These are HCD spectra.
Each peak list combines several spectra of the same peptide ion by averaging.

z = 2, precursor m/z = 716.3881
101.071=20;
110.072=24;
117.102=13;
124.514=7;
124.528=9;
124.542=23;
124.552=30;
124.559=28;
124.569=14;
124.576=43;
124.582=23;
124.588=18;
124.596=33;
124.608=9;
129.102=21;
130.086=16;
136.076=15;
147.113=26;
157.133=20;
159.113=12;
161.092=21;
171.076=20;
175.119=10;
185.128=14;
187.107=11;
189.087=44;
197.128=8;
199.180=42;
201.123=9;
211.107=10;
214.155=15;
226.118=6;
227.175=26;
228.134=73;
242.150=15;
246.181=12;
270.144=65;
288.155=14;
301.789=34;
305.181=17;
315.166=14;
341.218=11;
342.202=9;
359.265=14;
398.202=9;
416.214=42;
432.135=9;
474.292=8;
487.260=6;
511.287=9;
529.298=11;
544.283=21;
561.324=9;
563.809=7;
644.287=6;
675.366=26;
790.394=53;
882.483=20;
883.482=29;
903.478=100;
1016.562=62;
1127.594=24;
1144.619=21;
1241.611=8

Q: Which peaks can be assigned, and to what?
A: 147.11 = y1 +K, 246.18 = y2 +V, 359.27 = y3 +L, 474.29 = y4 +D, 561.32 = y5 +S, 675.37 = y6 +N, 790.39 = y7 +D, 903.48 = y8 +I, 1016.56 = y9 +I, 1144.62 = y10 +Q, 189.09 = b2 +TS, 288.16 = b3 +V, 416.21 = b4 +Q, 529.30 = b5 +I, 129.10 = y1-H2O, 130.09 = y1-NH3, 1127.59 = y10-NH3, 563.81 = y10-H2O++, 171.08 = b2-H2O, 270.14 = b3-H2O, 398.20 = b4-H2O, 511.29 = b5-H2O, 161.09 = a2, 159.11 = int. SV-CO, 187.11 = int. SV, 199.18 = int. II-CO, 214.16 = int. QI-CO, 227.18 = int. II, 228.13 = int. VQ, 242.15 = int. QI, 315.17 = int. SVQ, 341.22 = int. VQI, 342.20 = int. IID, 432.14 = int. DNSD, 101.07 = imm(Q)

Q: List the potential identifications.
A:
1. TSVQIIDNSDLVK, almost certain

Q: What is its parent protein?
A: Protein TraG (traG, P33790), residues 75 to 87.

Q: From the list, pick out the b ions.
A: b2, b3, b4 and b5.

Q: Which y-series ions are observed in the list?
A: y1, y2, y3, y4, y5, y6, y7, y8, y9 and y10.